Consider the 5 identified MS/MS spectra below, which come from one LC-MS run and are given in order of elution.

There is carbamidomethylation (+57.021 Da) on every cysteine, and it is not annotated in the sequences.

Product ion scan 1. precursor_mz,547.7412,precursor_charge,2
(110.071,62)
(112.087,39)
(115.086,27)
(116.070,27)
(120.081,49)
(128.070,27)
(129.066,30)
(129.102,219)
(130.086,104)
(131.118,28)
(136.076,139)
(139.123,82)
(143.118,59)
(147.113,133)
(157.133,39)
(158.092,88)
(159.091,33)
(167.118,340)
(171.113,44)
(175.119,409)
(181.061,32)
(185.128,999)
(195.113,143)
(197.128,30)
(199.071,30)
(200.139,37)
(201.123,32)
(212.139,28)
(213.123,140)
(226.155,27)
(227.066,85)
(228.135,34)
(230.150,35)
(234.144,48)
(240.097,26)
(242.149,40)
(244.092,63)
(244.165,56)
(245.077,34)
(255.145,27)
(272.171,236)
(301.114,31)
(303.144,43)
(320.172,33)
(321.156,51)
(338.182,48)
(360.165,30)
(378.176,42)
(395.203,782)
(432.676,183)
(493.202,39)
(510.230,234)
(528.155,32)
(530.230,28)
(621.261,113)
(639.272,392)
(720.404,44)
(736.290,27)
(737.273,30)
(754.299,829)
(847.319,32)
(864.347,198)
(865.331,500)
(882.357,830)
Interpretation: [+42.0106]-GLQDEDGYR
How sure: 99%
Chemical formula: C45H67N13O19
Monoisotopic mass: 1093.4676 Da
Cleavages seen: 7 of 8
Neutral mass: 1093.468 Da
Residues whose order the peaks leave open: G1-L2
Peak labels:
ion	m/z
immonium R-NH3	112.09
immonium Y	136.08
y1-NH3	158.09
y1	175.12
a2	185.13
b2-H2O	195.11
b2	213.12
internal DE-H2O	227.07
internal LQ	242.15
internal QD	244.09
internal DE	245.08
y2-H2O	320.17
y2-NH3	321.16
y2	338.18
y3-NH3	378.18
y3	395.20
y7-H2O(2+)	432.68
y4-NH3	493.20
y4	510.23
y5-H2O	621.26
y5	639.27
y6-H2O	736.29
y6-NH3	737.27
y6	754.30
y7-H2O	864.35
y7-NH3	865.33
y7	882.36

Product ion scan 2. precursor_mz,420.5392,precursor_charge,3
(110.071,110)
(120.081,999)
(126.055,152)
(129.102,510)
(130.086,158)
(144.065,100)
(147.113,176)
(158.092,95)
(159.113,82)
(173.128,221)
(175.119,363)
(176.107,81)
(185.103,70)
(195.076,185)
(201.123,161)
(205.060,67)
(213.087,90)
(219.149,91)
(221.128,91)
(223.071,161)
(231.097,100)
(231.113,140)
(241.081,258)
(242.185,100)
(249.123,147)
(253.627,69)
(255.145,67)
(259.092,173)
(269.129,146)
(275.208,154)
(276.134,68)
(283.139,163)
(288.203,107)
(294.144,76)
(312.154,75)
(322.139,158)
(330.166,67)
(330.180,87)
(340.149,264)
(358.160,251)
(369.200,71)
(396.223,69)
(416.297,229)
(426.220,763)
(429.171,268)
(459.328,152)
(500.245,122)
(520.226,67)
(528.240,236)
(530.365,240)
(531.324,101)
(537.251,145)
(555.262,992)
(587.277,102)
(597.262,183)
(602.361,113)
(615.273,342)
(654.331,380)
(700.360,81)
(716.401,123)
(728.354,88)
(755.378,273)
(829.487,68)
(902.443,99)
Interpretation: [+42.0106]-ESVFTVEGGHR
How sure: 99%
Chemical formula: C54H82N16O19
Monoisotopic mass: 1258.5942 Da
Cleavages seen: 8 of 10
Protein: Prohibitin-2 (PHB2, Q99623)
Neutral mass: 1258.596 Da
Residues whose order the peaks leave open: E1-S2, G9-H10
Peak labels:
ion	m/z
immonium H	110.07
immonium F	120.08
a1	144.07
y1-NH3	158.09
internal TV-CO	173.13
y1	175.12
y3(2+)	185.10
internal TV	201.12
internal FT-CO	221.13
a2	231.10
internal FT-H2O	231.11
b2-H2O	241.08
internal FT	249.12
b2	259.09
y5-H2O(2+)	269.13
a3	330.17
b3-H2O	340.15
b3	358.16
y3	369.20
y4	426.22
y5-H2O	537.25
y5	555.26
y6	654.33
y7	755.38
y8	902.44

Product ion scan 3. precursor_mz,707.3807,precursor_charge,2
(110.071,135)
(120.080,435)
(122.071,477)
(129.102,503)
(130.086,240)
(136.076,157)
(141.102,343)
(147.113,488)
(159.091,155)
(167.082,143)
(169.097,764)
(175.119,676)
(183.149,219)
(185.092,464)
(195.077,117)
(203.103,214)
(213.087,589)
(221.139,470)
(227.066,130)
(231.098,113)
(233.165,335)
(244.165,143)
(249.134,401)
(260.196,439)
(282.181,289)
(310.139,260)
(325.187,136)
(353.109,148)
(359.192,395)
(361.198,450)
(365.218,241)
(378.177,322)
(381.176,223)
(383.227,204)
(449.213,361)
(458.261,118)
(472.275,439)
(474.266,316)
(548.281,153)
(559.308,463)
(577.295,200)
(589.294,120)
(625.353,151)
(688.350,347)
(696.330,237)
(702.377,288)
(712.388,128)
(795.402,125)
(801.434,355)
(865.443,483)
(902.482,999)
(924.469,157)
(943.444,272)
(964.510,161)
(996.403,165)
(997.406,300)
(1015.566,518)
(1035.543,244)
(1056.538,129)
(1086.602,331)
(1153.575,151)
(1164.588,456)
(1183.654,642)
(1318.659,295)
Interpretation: [+42.0106]-STPAITLESPDIK
How sure: 99%
Chemical formula: C62H104N14O23
Monoisotopic mass: 1412.7399 Da
Cleavages seen: 10 of 12
Protein: NADH-cytochrome b5 reductase 3 (CYB5R3, P00387)
Neutral mass: 1412.747 Da
Residues whose order the peaks leave open: S1-T2, P10-D11
Peak labels:
ion	m/z
y1-H2O	129.10
y1-NH3	130.09
y1	147.11
a2	203.10
b2-H2O	213.09
b2	231.10
y2	260.20
internal PAI	282.18
b3-H2O	310.14
b4-H2O	381.18
internal TPAI	383.23
y4	472.28
y5	559.31
internal PAITLE	625.35
y6	688.35
y7	801.43
y8	902.48
b9-H2O	924.47
y9	1015.57
y10	1086.60
y11	1183.65

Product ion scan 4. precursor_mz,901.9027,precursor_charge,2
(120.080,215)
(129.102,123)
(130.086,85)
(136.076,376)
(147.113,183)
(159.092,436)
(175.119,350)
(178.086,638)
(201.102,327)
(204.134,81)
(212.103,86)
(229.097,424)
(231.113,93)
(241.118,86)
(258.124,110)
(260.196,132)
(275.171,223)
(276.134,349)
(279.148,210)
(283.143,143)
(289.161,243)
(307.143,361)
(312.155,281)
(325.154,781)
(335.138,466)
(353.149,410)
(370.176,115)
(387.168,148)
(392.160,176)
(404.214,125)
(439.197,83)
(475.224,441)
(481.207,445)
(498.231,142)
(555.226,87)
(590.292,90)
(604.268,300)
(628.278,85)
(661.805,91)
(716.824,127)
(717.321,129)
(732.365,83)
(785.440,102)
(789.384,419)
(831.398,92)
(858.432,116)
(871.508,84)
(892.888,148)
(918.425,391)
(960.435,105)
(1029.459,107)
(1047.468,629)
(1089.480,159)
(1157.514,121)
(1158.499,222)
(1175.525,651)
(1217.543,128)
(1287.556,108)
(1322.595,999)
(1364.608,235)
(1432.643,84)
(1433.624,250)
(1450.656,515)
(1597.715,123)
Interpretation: [+42.0106]-YFQFQEEGKEGENR
How sure: 99%
Chemical formula: C79H111N21O28
Monoisotopic mass: 1801.7907 Da
Cleavages seen: 12 of 13
Protein: Actin-related protein 2/3 complex subunit 2 (ARPC2, O15144)
Neutral mass: 1801.791 Da
Residues whose order the peaks leave open: G11-E12
Peak labels:
ion	m/z
immonium F	120.08
immonium Y	136.08
y1	175.12
a1	178.09
internal FQ	276.13
y2	289.16
a2	325.15
b2-H2O	335.14
b2	353.15
y4	475.22
b3	481.21
y5	604.27
b4	628.28
y11(2+)	661.81
y12-H2O(2+)	716.82
y12-NH3(2+)	717.32
y6	732.37
y7	789.38
prec-H2O(2+)	892.89
y8	918.43
y9-H2O	1029.46
y9	1047.47
y10-H2O	1157.51
y10-NH3	1158.50
y10	1175.53
y11	1322.60
y12-H2O	1432.64
y12-NH3	1433.62
y12	1450.66
y13	1597.72

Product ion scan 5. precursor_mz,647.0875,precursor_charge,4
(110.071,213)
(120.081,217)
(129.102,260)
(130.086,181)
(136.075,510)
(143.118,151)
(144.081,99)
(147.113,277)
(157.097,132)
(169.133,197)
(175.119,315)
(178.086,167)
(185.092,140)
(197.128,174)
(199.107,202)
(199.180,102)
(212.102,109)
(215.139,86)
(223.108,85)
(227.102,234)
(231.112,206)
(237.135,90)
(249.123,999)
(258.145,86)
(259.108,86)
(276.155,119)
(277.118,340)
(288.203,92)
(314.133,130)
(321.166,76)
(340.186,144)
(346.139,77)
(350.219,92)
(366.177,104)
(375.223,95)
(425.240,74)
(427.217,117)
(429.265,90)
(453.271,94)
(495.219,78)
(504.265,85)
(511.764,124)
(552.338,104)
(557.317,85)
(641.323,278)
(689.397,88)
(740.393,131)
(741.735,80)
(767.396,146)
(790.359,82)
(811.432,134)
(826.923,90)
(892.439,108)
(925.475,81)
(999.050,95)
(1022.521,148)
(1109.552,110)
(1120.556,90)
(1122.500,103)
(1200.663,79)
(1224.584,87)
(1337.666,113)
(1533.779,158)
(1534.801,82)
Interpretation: [+42.0106]-AYSPELIVHPVLDSPNAVHEVEK
How sure: 99%
Chemical formula: C117H181N29O37
Monoisotopic mass: 2584.3173 Da
Cleavages seen: 14 of 22
Protein: ATP-dependent (S)-NAD(P)H-hydrate dehydratase (NAXD, Q8IW45)
Neutral mass: 2584.321 Da
Residues whose order the peaks leave open: A1-Y2, S3-H9, P10-V11
Peak labels:
ion	m/z
immonium H	110.07
y1-H2O	129.10
y1-NH3	130.09
immonium Y	136.08
y1	147.11
internal SP-CO	157.10
internal PV-CO	169.13
internal SP	185.09
internal PV	197.13
internal PE-CO	199.11
internal PN	212.10
internal PE	227.10
internal VH	237.14
a2	249.12
y2-H2O	258.15
b2-H2O	259.11
y2	276.16
b2	277.12
internal SPE	314.13
y5(2+)	321.17
internal PEL	340.19
b3-H2O	346.14
internal IVH	350.22
internal VHE	366.18
y3	375.22
internal PVLD	425.24
internal SPEL	427.22
internal PELI	453.27
internal HEVE	495.22
y4	504.27
y9(2+)	511.76
internal PELIV	552.34
y5	641.32
internal PELIVH	689.40
y6	740.39
y14(2+)	767.40
y7	811.43
y15-H2O(2+)	826.92
y8	925.48
y9	1022.52
y10	1109.55
y11	1224.58
y12	1337.67
y14	1533.78

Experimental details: The biological source of the sample is Homo sapiens. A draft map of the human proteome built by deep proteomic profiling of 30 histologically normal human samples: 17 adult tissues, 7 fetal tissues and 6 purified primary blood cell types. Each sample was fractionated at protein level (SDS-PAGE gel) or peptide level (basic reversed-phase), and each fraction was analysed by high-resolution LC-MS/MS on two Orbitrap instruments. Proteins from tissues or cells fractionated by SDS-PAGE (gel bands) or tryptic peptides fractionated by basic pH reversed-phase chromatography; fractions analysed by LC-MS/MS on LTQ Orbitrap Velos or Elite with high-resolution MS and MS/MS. Conditions of this sample: clinical group: histologically normal; time: adult; material: testis; extract: SDS-PAGE gel protein fractionation; method: gel fractionation, LTQ Orbitrap Elite; fraction: 18. The proteins had been digested by trypsin. Dissociation method: HCD.